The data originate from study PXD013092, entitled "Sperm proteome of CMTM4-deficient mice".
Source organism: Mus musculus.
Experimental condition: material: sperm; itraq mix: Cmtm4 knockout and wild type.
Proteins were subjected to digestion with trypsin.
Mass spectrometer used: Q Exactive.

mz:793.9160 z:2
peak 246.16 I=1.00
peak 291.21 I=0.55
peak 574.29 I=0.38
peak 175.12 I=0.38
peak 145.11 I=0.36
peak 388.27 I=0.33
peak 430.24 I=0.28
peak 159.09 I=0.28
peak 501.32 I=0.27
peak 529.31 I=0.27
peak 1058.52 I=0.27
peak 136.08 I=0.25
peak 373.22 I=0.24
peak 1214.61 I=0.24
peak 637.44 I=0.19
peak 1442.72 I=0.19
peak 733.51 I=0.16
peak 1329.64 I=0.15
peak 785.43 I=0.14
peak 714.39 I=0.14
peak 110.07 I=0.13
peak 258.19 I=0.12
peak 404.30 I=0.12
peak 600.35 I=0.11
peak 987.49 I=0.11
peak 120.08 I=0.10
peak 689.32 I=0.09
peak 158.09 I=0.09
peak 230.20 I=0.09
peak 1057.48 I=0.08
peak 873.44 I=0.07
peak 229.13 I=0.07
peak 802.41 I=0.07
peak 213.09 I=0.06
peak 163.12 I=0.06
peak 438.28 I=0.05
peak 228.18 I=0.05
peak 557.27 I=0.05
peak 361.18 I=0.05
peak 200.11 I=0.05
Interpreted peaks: [(145.11, "intact tag"), (158.09, "y1-NH3"), (175.12, "y1"), (229.13, "y2-NH3"), (230.20, "a1"), (246.16, "y2"), (258.19, "b1"), (361.18, "y3"), (373.22, "b2"), (430.24, "b3"), (501.32, "a4"), (529.31, "b4"), (557.27, "y5-NH3"), (574.29, "y5"), (600.35, "b5"), (689.32, "y6"), (714.39, "b6"), (785.43, "b7"), (802.41, "y7"), (873.44, "y8"), (987.49, "y9"), (1058.52, "y10"), (1214.61, "y12"), (1329.64, "y13")]
Sequences that fit:
1. (+144.10)-LDGVANALDNVDAR (prob. 99%)
Elemental formula: C63[13C]3H111N20[15N]O24
Precursor mass error: -0.5 ppm
Matched intensity: 66%
Organism: Mus musculus
Neutral mass: 1585.817 Da